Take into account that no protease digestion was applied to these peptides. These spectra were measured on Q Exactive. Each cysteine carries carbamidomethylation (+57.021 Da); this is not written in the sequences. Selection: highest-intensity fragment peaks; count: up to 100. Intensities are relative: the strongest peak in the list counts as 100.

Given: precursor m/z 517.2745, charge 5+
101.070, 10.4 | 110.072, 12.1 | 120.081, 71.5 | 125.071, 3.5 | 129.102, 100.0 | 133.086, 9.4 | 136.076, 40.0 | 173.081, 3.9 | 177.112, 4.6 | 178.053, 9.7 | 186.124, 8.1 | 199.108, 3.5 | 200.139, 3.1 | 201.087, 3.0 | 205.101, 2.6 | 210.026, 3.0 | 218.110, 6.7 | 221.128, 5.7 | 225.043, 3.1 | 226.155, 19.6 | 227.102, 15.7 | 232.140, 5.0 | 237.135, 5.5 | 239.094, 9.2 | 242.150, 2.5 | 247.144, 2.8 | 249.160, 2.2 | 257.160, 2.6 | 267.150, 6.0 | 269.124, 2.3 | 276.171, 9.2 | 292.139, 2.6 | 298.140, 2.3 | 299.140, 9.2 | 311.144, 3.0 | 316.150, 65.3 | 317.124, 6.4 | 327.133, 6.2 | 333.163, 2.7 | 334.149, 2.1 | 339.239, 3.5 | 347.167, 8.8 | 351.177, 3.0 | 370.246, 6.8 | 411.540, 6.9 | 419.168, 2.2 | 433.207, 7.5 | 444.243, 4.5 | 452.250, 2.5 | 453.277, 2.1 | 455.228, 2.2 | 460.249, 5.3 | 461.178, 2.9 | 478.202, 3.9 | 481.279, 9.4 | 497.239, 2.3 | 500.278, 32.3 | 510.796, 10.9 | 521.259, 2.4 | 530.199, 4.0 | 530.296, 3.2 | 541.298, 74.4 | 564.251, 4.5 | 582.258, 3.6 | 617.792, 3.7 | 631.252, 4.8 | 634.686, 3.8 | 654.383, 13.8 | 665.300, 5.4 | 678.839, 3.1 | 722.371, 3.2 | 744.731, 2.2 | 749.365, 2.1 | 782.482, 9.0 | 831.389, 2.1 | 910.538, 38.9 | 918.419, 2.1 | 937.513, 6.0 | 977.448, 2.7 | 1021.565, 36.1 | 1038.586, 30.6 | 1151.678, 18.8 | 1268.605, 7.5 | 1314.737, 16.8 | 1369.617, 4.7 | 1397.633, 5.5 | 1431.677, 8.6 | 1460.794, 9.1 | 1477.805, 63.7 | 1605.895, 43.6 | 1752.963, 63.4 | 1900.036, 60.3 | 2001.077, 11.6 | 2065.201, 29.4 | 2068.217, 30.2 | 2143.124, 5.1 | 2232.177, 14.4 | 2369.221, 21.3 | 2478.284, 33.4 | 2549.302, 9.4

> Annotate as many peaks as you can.
316.150  y(3) +PEA
444.243  y(4) +K
541.298  y(5) +P
654.383  y(6) +I
782.482  y(7) +K
910.538  y(9) +GA
1038.586  y(10) +Q
1151.678  y(11) +L
1314.737  y(12) +Y
1477.805  y(13) +Y
1605.895  y(14) +K
1752.963  y(15) +F
1900.036  y(16) +F
2001.077  y(17) +T
2232.177  y(20) +SGS
744.731  y(20)^3
2369.221  y(21) +H
351.177  b(3) +NVH
582.258  b(6) +SGS
977.448  b(9) +TFF
1268.605  b(11) +KY
1431.677  b(12) +Y
201.087  y(2)-18
298.140  y(3)-18
1021.565  y(10)-17
510.796  y(10)-18^2
1460.794  y(13)-17
333.163  b(3)-18
334.149  b(3)-17
478.202  b(5)-17
564.251  b(6)-18
665.300  b(7)-18
186.124  a(2)
199.108  internal-PE-28
200.139  internal-AK
226.155  internal-PK
227.102  internal-PE
237.135  internal-VH
242.150  internal-LQ
257.160  internal-GAK
276.171  internal-FK
299.140  internal-YY-28
327.133  internal-YY
339.239  internal-KIP
370.246  internal-GAKI
452.250  internal-PKPE
455.228  internal-KYY
101.070  immonium Q
110.072  immonium H
120.081  immonium F
136.076  immonium Y

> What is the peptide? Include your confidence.
1. NVHSGSTFFKYYLQGAKIPKPEA, probability 0.99

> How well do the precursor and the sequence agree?
We calculate m/z 517.2739, so the error is +1.2 ppm.

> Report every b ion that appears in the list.
b3, b6, b9, b11 and b12.

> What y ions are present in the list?
y3, y4, y5, y6, y7, y9, y10, y11, y12, y13, y14, y15, y16, y17, y20 and y21.

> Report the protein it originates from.
Inter-alpha-trypsin inhibitor heavy chain H4 (ITIH4, Q14624), residues 617 to 639.